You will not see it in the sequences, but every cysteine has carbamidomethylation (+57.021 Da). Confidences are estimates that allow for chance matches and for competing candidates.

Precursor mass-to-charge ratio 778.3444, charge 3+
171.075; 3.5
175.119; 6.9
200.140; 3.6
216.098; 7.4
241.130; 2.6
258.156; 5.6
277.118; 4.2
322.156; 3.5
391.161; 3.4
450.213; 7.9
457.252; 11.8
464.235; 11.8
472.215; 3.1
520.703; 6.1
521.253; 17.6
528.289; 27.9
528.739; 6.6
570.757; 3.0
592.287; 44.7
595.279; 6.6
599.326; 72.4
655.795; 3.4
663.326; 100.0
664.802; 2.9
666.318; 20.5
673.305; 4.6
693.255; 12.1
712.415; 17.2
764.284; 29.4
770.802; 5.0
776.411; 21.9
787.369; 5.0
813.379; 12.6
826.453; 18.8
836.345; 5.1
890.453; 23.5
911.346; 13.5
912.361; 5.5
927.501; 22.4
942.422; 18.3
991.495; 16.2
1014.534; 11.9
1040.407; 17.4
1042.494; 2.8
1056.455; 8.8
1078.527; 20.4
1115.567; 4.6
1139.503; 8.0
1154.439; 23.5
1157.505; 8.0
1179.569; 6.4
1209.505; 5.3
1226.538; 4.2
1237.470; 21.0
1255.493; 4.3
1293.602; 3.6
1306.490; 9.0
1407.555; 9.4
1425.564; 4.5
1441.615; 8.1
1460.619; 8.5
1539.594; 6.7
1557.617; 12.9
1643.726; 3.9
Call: no confident match
Neutral mass: 2332.011 Da

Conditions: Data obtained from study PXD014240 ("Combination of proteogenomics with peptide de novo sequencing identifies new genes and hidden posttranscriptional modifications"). Species sampled: Sordaria macrospora. Sample details: strain: R19027 (wild type); genotype: wild type; genome: PRJNA391581; material: mycelium; time: 7 days; medium: BMM liquid medium; method: trypsin digestion, pH 8. Digestion was done with trypsin.